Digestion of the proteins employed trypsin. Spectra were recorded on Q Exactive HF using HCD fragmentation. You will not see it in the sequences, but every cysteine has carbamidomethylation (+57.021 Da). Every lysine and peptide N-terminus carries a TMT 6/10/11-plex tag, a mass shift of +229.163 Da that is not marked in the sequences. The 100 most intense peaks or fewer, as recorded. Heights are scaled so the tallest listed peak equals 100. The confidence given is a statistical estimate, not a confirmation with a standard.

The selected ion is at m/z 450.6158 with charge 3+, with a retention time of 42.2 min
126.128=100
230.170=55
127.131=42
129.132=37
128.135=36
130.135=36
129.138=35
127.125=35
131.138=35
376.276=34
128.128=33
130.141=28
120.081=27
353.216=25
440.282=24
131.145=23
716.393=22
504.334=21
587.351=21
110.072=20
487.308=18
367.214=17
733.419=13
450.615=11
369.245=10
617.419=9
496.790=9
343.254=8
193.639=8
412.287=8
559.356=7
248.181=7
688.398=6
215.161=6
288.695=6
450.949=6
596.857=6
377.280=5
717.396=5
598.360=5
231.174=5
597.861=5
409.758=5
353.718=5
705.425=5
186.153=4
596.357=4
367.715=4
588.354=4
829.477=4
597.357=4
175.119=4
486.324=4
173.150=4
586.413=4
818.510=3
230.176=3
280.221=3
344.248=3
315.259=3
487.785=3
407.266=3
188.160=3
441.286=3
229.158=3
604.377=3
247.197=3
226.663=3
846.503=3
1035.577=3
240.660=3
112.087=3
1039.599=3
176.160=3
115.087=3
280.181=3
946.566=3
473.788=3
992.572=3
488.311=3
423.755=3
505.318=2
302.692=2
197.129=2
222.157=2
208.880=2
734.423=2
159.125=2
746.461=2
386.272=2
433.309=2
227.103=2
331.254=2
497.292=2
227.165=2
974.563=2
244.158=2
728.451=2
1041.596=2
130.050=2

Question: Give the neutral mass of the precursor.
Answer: Multiplying (m/z − 1.00728) by 3 gives a neutral mass of 1348.826 Da.

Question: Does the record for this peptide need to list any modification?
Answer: Negative.

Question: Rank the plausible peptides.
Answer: RAFELQK - very strong

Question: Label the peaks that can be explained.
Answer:
ion	m/z
reporter	126.128
whole tag	230.170
reporter	127.131
reporter	129.132
reporter	128.135
reporter	130.135
reporter	129.138
reporter	127.125
reporter	131.138
y1	376.276
reporter	128.128
reporter	130.141
imm F	120.081
b2-NH3	440.282
reporter	131.145
b4-NH3	716.393
y2	504.334
b3-NH3	587.351
y2-NH3	487.308
b4++	367.214
b4	733.419
precursor+++	450.615
y3	617.419
b1++	193.639
precursor+++ 13C	450.949
y1 13C	377.280
b4-NH3 13C	717.396
whole tag 13C	231.174
a4	705.425
b4++ 13C	367.715
b3-NH3 13C	588.354
b5-NH3	829.477
y2-H2O	486.324
a5	818.510
b6++	487.785
b2-NH3 13C	441.286
b2++	229.158
b3	604.377
b5	846.503
imm R-NH3	112.087
a6	946.566
y2-NH3 13C	488.311
b5++	423.755
b3++	302.692
b4 13C	734.423
y4	746.461
b1	386.272
b6	974.563
y2-NH3++	244.158
y4-H2O	728.451